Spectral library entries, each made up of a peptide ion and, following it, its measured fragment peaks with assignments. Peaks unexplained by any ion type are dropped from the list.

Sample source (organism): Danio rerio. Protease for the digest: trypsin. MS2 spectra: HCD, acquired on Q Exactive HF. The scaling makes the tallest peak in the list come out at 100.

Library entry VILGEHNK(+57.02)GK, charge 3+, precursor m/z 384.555
110.072 | 31 [imm(H)]; 129.103 | 41 [y1-H2O]; 130.087 | 16 [y1-NH3]
143.118 | 11 [internal LG-CO]; 147.113 | 23 [y1]; 171.113 | 12 [internal LG]
185.165 | 91 [a2]; 187.108 | 6 [y2-NH3]; 199.181 | 22 [internal IL-CO]
204.134 | 12 [y2]; 213.160 | 20 [b2]; 227.176 | 8 [internal IL]
320.680 | 20 [y5++]; 376.195 | 16 [y6-H2O++]; 389.250 | 8 [y3]
404.709 | 6 [y7-H2O++]; 405.206 | 6 [y7-NH3++]; 413.713 | 58 [y7++]
461.251 | 16 [y8-H2O++]; 461.745 | 9 [y8-NH3++]; 470.255 | 100 [y8++]
486.271 | 5 [y4-NH3]; 503.297 | 21 [y4]; 526.799 | 20 [y9++]
640.357 | 23 [y5]; 769.382 | 6 [y6]; 826.422 | 33 [y7]
Certainty: 90%

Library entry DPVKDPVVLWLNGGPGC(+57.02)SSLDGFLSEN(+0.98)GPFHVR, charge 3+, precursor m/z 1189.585
120.081 | 23 [imm(F)]; 159.092 | 34 [imm(W)]; 175.120 | 62 [y1]
213.087 | 36 [b2]; 274.189 | 23 [y2]; 296.200 | 22 [internal PVV]
312.155 | 47 [b3]; 440.251 | 46 [b4]; 555.282 | 71 [b5]
680.847 | 24 [y12++]; 712.391 | 86 [y6]; 751.402 | 24 [b7]
827.429 | 36 [y7]; 850.469 | 35 [b8]; 963.556 | 48 [b9]
1038.984 | 36 [y19++]; 1043.508 | 56 [y9]; 1095.519 | 25 [b21-NH3++]
1096.010 | 84 [y21++]; 1149.618 | 22 [b10]; 1150.615 | 31 [b10 M+1]
1156.596 | 49 [y10]; 1262.689 | 21 [b11]; 1303.627 | 58 [y11]
1360.662 | 100 [y12]; 1475.695 | 43 [y13]; 1675.800 | 22 [y15]
Certainty: 95%

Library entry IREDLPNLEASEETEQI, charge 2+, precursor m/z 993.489
242.150 | 74 [y2-H2O]; 243.134 | 58 [y2-NH3]; 260.161 | 32 [y2]
514.260 | 41 [b4]; 627.345 | 100 [b5]; 838.446 | 48 [b7]
951.529 | 39 [b8]; 1080.562 | 74 [b9]; 1151.610 | 88 [b10]
1496.699 | 41 [b13]; 1597.739 | 35 [b14]; 1726.809 | 53 [b15]
Certainty: 99%

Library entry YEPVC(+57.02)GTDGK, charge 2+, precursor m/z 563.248
129.103 | 94 [y1-H2O]; 130.086 | 13 [y1-NH3]; 133.043 | 8 [imm(C(cam))]
136.076 | 84 [imm(Y)]; 147.113 | 20 [y1]; 204.135 | 17 [y2]
265.119 | 69 [a2]; 274.103 | 13 [internal GTD]; 293.114 | 23 [b2]
417.196 | 64 [y8++]; 477.231 | 10 [y5]; 619.252 | 8 [y6-H2O]
630.256 | 15 [internal PVC(+57.02)GTD]; 637.262 | 51 [y6]; 736.326 | 23 [y7]
833.382 | 100 [y8]
Certainty: 99%

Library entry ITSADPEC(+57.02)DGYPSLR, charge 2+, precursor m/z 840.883
136.076 | 65 [imm(Y)]; 175.120 | 14 [y1]; 187.145 | 24 [a2]
215.140 | 36 [b2]; 274.104 | 22 [internal SAD]; 472.288 | 47 [y4]
597.271 | 39 [y10++]; 692.376 | 28 [y6]; 807.406 | 20 [y7]
1193.519 | 100 [y10]; 1308.543 | 23 [y11]; 1466.629 | 23 [y13]
Certainty: 99%